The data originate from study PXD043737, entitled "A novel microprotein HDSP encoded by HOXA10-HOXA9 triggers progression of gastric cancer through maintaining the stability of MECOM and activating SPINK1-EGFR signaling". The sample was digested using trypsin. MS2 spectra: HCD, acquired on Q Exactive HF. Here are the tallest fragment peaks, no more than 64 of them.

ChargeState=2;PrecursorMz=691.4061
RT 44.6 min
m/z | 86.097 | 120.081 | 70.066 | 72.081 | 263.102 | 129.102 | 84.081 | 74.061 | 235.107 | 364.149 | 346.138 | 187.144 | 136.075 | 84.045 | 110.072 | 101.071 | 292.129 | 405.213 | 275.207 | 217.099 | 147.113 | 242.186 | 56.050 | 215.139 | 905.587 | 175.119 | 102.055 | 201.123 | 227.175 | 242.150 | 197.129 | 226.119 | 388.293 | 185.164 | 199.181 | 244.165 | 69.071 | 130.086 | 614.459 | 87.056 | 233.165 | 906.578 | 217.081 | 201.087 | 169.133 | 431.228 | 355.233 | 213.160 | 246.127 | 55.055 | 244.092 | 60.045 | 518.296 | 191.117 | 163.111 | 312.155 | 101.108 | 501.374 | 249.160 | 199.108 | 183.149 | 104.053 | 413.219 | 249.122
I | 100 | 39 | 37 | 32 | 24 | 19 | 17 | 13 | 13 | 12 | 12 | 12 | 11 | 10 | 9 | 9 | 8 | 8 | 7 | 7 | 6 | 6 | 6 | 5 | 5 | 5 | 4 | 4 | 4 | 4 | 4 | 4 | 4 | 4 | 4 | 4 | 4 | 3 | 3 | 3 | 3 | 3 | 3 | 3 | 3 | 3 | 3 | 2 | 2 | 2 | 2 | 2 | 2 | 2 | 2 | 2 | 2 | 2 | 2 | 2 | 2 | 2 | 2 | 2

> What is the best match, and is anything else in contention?
- FDTIYQILLKK - 0.99

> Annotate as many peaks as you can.
immonium T at 74.061, immonium Q-NH3 at 84.045, immonium K-NH3 at 84.081, immonium L/I at 86.097, immonium Q at 101.071, immonium K at 101.108, immonium F at 120.081, y1-H2O at 129.102, y1-NH3 at 130.086, immonium Y at 136.075, y1 at 147.113, internal TI-CO at 187.144, internal TI-H2O at 197.129, internal IL-CO at 199.181, internal TI at 215.139, internal DT at 217.081, internal IL at 227.175, a2 at 235.107, internal QI at 242.150, internal LK at 242.186, b2 at 263.102, y2 at 275.207, internal YQ at 292.129, b3-H2O at 346.138, internal QIL at 355.233, b3 at 364.149, y3 at 388.293, internal IYQ at 405.213, y4 at 501.374, internal IYQI at 518.296, y5 at 614.459, y7 at 905.587

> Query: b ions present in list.
b2 and b3.